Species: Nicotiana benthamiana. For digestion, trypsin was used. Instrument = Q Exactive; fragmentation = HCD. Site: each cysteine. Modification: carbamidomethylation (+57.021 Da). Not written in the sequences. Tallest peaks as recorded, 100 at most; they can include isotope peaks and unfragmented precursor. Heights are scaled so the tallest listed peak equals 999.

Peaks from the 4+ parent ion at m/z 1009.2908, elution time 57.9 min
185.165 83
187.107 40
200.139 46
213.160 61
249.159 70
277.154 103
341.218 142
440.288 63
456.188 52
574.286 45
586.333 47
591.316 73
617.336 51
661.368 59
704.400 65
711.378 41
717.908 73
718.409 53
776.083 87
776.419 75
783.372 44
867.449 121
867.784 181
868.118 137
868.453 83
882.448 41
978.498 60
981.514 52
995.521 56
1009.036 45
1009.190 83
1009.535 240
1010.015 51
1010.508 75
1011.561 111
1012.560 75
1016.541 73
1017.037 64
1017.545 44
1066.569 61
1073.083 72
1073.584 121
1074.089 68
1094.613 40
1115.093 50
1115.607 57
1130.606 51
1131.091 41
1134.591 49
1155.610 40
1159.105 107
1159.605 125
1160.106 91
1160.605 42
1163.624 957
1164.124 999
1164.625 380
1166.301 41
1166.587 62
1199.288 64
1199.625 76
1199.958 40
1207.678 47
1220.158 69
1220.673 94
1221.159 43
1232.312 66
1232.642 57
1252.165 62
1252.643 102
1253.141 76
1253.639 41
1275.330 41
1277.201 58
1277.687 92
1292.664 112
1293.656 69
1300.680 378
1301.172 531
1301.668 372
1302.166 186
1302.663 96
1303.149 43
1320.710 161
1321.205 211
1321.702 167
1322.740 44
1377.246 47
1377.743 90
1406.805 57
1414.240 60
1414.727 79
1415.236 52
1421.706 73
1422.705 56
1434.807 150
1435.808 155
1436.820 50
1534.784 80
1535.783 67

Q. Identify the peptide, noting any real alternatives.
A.
* VIQVVSDRNPVNLPWGDLGIDLVIEGTGVFVDREGAGK (secure, 99%)

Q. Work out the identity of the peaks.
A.
* 617.336 = y6+
* 978.498 = y9+ +FVD
* 1134.591 = y11+ +GV
* 1292.664 = y13+ +GT
* 1421.706 = y14+ +E
* 1534.784 = y15+ +I
* 1016.541 = y20++
* 1073.083 = y21++ +L
* 1130.606 = y22++ +D
* 1159.105 = y23++ +G
* 1300.680 = y25++ +PW
* 867.449 = y25+++
* 1414.240 = y27++ +NL
* 213.160 = b2+ +VI
* 341.218 = b3+ +Q
* 440.288 = b4+ +V
* 1011.561 = b9+
* 1207.678 = b11+ +PV
* 661.368 = b12++ +N
* 1434.807 = b13+ +L
* 717.908 = b13++
* 1277.687 = b36+++
* 187.107 = y2-NH3+
* 185.165 = a2+
* 1406.805 = a13+
* 456.188 = int. PWGD
* 718.409 = b13++ iso1
* 867.784 = y25+++ iso1
* 868.118 = y25+++ iso2
* 868.453 = y25+++ iso3
* 1012.560 = b9+ iso1
* 1017.037 = y20++ iso1
* 1017.545 = y20++ iso2
* 1073.584 = y21++ iso1
* 1074.089 = y21++ iso2
* 1159.605 = y23++ iso1
* 1160.106 = y23++ iso2
* 1160.605 = y23++ iso3
* 1301.172 = y25++ iso1
* 1301.668 = y25++ iso2
* 1302.166 = y25++ iso3
* 1422.705 = y14+ iso1
* 1435.808 = b13+ iso1
* 1436.820 = b13+ iso2
* 1535.783 = y15+ iso1

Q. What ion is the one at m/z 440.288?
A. You are looking at b4+ at m/z 440.288, which corresponds to the first 4 residues (VIQV), charge 1+.

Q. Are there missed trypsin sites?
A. 2 found, after R8 and R33.